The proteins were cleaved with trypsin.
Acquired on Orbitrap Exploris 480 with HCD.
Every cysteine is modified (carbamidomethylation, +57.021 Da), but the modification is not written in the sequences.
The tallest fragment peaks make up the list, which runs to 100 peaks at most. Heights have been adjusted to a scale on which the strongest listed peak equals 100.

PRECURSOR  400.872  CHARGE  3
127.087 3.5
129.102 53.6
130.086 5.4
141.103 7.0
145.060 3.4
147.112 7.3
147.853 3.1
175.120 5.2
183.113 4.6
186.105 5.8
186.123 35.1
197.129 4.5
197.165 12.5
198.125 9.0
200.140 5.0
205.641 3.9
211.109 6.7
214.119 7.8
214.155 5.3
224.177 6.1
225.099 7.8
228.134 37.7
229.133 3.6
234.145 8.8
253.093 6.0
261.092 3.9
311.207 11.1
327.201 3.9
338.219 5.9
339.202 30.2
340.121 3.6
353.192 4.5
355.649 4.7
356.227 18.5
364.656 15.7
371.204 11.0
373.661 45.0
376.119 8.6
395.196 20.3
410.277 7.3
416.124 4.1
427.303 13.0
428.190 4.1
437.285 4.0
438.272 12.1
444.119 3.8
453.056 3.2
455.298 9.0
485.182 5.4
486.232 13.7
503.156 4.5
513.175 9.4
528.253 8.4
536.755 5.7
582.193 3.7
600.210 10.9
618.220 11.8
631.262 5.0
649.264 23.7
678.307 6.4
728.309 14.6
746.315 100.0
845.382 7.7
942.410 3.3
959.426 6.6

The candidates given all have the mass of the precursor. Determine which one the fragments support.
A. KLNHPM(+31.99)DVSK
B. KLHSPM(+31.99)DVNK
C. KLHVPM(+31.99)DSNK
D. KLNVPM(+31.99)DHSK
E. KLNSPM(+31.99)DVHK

KLNVPM(+31.99)DHSK, choice D. Totals of matched b and y ions: 6 for A, 3 for B, 3 for C, 13 for D and 5 for E.

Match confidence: 90%
Assigned peaks:
746.315	y6
129.102	y1-H2O
373.661	y6++
228.134	internal LN
186.123	internal NV-CO
339.202	b3-NH3
649.264	y5
395.196	prec-NH3+++
356.227	b3
364.656	y6-H2O++
728.309	y6-H2O
486.232	y4
427.303	a4
438.272	b4-NH3
371.204	y3
600.210	internal PM(+31.99)DHS
513.175	internal PM(+31.99)DH
455.298	b4
234.145	y2
376.119	internal PM(+31.99)D
225.099	internal HS
214.119	internal NV
845.382	y7
147.112	y1
959.426	y8
224.177	b2-H2O
253.093	internal DH
338.219	b3-H2O
186.105	y3++
536.755	y9++
130.086	y1-NH3
200.140	internal LN-CO
503.156	internal M(+31.99)DHS
353.192	y3-H2O
197.129	internal VP
416.124	internal M(+31.99)DH
437.285	b4-H2O
327.201	internal LNV
261.092	internal PM(+31.99)